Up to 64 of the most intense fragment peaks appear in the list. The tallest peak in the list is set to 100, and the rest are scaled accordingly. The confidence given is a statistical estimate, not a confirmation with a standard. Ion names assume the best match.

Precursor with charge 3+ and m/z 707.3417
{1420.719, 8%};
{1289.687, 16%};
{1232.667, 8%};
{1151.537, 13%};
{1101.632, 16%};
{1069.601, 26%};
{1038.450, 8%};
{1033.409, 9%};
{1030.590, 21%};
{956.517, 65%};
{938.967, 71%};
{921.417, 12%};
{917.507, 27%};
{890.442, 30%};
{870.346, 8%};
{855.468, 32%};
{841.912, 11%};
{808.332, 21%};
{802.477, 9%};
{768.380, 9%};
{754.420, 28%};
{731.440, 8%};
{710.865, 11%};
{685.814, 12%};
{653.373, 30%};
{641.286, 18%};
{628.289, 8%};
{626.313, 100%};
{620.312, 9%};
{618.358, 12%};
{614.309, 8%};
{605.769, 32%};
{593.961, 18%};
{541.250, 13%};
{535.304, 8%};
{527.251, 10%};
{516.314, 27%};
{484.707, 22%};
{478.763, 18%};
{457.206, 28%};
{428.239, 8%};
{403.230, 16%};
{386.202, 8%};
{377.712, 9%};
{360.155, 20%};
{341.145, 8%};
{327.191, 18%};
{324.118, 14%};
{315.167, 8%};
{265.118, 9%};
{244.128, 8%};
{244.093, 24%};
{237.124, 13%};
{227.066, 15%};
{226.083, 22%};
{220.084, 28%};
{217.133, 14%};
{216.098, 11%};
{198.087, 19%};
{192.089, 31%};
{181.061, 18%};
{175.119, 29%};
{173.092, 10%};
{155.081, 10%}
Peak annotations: 175.119 -> y1 +R, 403.230 -> y3 +LD, 516.314 -> y4 +L, 653.373 -> y5 +H, 327.191 -> y5++, 754.420 -> y6 +T, 377.712 -> y6++, 855.468 -> y7 +T, 428.239 -> y7++, 956.517 -> y8 +T, 478.763 -> y8++, 1069.601 -> y9 +I, 535.304 -> y9++, 1232.667 -> y10 +Y, 1289.687 -> y11 +G, 1420.719 -> y12 +M, 710.865 -> y12++, 768.380 -> y13++ +D, 841.912 -> y14++ +F, 890.442 -> y15++ +P, 593.961 -> y15+++, 938.967 -> y16++ +P, 626.313 -> y16+++, 244.093 -> b2 +QD, 341.145 -> b3 +P, 386.202 -> y3-NH3, 226.083 -> b2-H2O, 227.066 -> b2-NH3, 324.118 -> b3-NH3, 870.346 -> b8-H2O, 1033.409 -> b9-H2O, 216.098 -> a2, 360.155 -> internal PFD, 457.206 -> internal DPPF
Best match: QDPPFDMGYITTTHLLDR
P(correct): 99%
Formula: C94H142N24O30S | Precursor error: -0.6 ppm | Protein's organism: Paracoccus denitrificans | Neutral mass: 2119.003 Da | Order taken from the database: Q1-D2, L16-D17

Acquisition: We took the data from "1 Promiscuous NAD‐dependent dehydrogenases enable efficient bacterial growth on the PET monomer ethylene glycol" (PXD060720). Source species: Paracoccus denitrificans SD1. Experimental condition: material: cells. The digestion used trypsin. Instrument: Orbitrap Exploris 480 (fragmentation by HCD).